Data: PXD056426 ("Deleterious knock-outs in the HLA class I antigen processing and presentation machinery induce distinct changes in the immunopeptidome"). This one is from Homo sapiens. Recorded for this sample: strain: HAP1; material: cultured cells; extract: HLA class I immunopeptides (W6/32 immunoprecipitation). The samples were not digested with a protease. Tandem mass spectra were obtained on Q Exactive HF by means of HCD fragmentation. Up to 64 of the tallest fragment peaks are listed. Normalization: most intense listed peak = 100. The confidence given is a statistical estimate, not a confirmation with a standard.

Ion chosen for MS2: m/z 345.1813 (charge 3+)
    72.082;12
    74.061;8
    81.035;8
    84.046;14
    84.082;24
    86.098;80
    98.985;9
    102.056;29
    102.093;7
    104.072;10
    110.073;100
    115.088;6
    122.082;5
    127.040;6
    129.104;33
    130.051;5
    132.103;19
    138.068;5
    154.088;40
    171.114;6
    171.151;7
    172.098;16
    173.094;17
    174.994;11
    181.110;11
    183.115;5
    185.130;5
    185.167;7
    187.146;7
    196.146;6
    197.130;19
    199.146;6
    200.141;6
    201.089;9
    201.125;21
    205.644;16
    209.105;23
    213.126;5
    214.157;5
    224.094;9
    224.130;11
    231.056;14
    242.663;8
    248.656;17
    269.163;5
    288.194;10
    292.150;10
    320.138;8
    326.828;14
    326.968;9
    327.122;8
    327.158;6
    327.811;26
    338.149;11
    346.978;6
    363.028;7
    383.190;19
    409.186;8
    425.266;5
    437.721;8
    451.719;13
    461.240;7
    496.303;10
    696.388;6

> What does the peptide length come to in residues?
Peptide length = 9 residues.

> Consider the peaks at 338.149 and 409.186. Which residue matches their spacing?
The observed gap, 71.037, agrees with the residue mass of alanine (A), 71.037.

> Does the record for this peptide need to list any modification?
No modification to report.

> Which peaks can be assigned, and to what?
mz,ion
110.073,imm H
86.098,imm L/I
102.056,imm E
209.105,b(2)
383.190,b(7)++
132.103,y(1)
248.656,y(4)++
84.046,imm E-H2O
451.719,b(8)++
181.110,a(2)
338.149,b(3)
496.303,y(4)
409.186,b(4)
320.138,b(3)-H2O
696.388,y(6)
425.266,y(3)
269.163,y(2)

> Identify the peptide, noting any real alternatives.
{"HAEAEARHL": "99%"}

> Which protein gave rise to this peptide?
Calumenin (CALU, O43852), residues 265 to 273.

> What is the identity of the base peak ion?
m/z 110.073 is imm H: the immonium ion of histidine.

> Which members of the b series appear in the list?
b2, b3, b4, b7 and b8.